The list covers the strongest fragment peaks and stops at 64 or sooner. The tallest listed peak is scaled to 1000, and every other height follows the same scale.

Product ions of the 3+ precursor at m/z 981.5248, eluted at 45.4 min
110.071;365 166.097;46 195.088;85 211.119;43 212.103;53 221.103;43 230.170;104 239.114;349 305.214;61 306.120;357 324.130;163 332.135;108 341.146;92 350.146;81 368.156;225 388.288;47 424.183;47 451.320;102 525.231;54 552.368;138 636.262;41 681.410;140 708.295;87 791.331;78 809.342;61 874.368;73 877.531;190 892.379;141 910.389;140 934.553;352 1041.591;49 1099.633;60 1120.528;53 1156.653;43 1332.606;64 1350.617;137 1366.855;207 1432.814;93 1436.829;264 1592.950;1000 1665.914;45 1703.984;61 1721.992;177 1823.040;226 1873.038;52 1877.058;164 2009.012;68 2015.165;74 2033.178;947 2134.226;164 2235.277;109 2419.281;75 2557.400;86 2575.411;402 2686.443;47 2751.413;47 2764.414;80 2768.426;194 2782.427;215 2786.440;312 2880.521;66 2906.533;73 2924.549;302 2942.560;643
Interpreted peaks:
451.320 → y1+ +K(tmtpro)
552.368 → y2+ +T
681.410 → y3+ +E
877.531 → y5+ +PV
934.553 → y6+ +G
1366.855 → y7+ +K(tmtpro)
1592.950 → y9+ +PE
1721.992 → y10+ +E
1823.040 → y11+ +T
2033.178 → y13+ +PL
2134.226 → y14+ +T
2235.277 → y15+ +T
2575.411 → y18+ +PNE
239.114 → b2+ +HT
368.156 → b3+ +E
708.295 → b6+ +PNE
809.342 → b7+ +T
910.389 → b8+ +T
1120.528 → b10+ +PL
1350.617 → b12+ +TE
2009.012 → b15+ +PEK(tmtpro)
1703.984 → y10-H2O+
2015.165 → y13-H2O+
2557.400 → y18-H2O+
2686.443 → y19-H2O+
221.103 → b2-H2O+
350.146 → b3-H2O+
791.331 → b7-H2O+
892.379 → b8-H2O+
1332.606 → b12-H2O+
211.119 → a2+
2942.560 → precursor+
212.103 → internal PN
341.146 → internal EPN
110.071 → immonium H
305.214 → cleaved tag
Hits:
- HTEPNETTPLTEPEK(tmtpro)GPVETK(tmtpro) | 0.99
PTMs: a TMTpro tag on K15 and a TMTpro tag on K21
Molecular formula: C116[13C]14H210N28[15N]4O44
Theoretical neutral mass: 2941.5530 Da
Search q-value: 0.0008
Protein match: Neural cell adhesion molecule 1 (Ncam1, P13596)
Location: 806-826
Protein's organism: Rattus norvegicus
Precursor neutral mass: 2941.553 Da

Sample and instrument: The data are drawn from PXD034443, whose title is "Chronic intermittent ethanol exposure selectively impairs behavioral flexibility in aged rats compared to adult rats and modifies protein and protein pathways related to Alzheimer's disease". Species sampled: Rattus norvegicus. Conditions of this sample: material: hippocampus; time: young adult (8 weeks old at start); tmt mix: ethanol gavage and water gavage rats; fraction: 10. The proteins had been digested by trypsin. Which instrument? Q Exactive HF.